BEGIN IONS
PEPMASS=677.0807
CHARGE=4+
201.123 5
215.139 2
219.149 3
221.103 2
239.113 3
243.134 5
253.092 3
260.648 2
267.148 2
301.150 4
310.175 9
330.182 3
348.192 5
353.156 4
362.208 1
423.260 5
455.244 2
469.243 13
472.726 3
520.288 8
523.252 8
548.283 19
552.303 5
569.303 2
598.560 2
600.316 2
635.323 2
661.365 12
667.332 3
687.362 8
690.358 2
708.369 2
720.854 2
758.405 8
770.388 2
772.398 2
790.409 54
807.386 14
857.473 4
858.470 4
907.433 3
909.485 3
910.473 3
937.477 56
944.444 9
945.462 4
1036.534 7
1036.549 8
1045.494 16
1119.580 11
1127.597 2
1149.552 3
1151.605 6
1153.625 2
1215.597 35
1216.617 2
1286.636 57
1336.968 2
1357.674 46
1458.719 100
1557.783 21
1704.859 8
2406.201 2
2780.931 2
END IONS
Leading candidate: none found
Measured neutral mass: 2704.294 Da

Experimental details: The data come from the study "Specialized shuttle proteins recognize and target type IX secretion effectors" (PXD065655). Sample from Flavobacterium johnsoniae. The sample: strain: CJ1827 (streptomycin-resistant derivative of ATCC 17061); material: cell lysate; medium: Casitone Yeast Extract (CYE); extract: anti-GFP co-immunoprecipitation after DSSO cross-linking. The sample was digested using trypsin. Data acquired on Q Exactive Plus. Peaks come from MaxQuant's processed lists, in which most multiply charged fragments are given as 1+.